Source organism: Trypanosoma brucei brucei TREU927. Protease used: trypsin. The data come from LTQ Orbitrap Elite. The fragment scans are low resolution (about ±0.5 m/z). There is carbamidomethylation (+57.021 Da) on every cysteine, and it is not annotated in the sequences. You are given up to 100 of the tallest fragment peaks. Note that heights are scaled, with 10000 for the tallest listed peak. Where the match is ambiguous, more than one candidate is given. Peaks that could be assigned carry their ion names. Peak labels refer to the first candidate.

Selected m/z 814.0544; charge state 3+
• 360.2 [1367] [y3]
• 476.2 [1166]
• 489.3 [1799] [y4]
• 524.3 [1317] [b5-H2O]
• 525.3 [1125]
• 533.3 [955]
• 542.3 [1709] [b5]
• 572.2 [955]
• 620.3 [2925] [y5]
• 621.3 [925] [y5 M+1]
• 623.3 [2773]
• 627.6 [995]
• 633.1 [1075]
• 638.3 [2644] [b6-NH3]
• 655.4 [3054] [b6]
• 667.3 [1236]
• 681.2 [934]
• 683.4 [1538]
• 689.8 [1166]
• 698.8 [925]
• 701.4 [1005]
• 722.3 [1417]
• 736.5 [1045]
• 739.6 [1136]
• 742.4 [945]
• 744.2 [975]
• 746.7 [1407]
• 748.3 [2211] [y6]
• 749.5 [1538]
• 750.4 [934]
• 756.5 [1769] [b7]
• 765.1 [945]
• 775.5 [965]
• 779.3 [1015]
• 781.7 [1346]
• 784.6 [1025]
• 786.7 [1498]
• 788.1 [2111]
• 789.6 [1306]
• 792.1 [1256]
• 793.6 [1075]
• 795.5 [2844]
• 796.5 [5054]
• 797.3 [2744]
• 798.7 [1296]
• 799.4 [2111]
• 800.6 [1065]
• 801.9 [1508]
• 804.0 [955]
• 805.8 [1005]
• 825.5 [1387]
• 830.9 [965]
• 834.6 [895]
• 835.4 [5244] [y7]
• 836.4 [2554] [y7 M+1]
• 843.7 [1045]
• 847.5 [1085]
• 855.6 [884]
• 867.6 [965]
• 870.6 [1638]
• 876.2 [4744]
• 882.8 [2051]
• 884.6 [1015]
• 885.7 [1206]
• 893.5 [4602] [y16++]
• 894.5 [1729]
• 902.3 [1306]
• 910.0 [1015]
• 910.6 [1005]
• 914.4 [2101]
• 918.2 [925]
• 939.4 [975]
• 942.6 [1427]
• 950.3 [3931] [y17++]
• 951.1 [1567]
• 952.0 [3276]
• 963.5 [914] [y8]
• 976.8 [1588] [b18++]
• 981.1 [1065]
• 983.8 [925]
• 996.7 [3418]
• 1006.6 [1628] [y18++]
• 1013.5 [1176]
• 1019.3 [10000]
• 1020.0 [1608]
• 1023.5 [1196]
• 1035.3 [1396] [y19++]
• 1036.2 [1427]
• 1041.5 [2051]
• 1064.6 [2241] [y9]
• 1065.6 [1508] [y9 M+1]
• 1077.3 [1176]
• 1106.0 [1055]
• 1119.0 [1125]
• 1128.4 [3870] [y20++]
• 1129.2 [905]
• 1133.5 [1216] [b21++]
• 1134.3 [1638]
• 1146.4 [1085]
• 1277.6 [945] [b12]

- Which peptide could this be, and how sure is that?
  GQWGLITADFGMVTQSQMENAR
P(correct): 99%

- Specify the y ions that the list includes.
  y3, y4, y5, y6, y7, y8, y9, y16, y17, y18, y19 and y20.

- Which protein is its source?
  50S ribosomal protein L16, putative (Tb07.5F10.790, Q57UM6), residues 46 to 67.

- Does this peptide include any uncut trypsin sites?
  There are none.

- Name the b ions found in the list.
  b5, b6, b7, b12, b18 and b21.